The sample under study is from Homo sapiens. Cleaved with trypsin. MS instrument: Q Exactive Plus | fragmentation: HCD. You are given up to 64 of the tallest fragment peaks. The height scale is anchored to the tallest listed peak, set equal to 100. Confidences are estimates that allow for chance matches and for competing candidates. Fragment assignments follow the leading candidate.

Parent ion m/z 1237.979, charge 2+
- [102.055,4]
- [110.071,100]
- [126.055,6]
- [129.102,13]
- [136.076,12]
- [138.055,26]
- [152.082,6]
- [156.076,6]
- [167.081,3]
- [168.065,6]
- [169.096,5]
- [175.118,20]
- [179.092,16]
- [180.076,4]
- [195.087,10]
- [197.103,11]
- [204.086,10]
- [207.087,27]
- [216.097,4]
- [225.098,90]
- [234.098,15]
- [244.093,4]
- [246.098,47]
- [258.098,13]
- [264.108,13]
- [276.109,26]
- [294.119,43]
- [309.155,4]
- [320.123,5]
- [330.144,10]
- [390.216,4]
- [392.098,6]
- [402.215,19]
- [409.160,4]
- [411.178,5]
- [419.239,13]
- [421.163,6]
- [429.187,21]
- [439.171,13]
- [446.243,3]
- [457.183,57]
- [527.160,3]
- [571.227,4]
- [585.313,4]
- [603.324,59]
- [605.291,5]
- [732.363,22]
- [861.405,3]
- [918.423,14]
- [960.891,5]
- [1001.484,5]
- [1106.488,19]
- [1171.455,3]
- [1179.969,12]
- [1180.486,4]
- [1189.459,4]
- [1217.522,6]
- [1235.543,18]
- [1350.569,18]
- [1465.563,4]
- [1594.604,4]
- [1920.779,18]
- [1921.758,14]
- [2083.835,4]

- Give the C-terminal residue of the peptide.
  That is arginine (R).

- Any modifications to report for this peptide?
  Yes, it is modified: phosphorylation on S3.

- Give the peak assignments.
  y1 (175.12), y3 (419.24), y5 (603.32), y6 (732.36), y7 (861.41), y8 (918.42), y10 (1106.49), y11 (1235.54), y12 (1350.57), y13 (1465.56), y14 (1594.60), y18 (1920.78), y18++ (960.89), y19 (2083.84), b2 (225.10), b3 (392.10), y3-NH3 (402.22), y5-H2O (585.31), y11-H2O (1217.52), b2-H2O (207.09), b3-H3PO4 (294.12), b4-H3PO4 (457.18), a2 (197.10), internal PA (169.10), Imm-E (102.06), Imm-H (110.07), Imm-Y (136.08)

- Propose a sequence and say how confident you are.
  HSS[+79.9663]YPAGTEDDEGMGEEPSPFR (90%); HS[+79.9663]SYPAGTEDDEGMGEEPSPFR (10%)
Positional isomers that this scan does not fully resolve.

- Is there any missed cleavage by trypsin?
  There are none.

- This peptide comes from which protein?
  Bcl2-associated agonist of cell death (BAD, Q92934), residues 73 to 94.

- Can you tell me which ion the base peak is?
  m/z 110.071 represents Imm-H, namely the immonium ion of histidine.

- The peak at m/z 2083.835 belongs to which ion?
  m/z 2083.835 is assigned as y19, that is, the last 19 residues (YPAGTEDDEGMGEEPSPFR), charge 1+.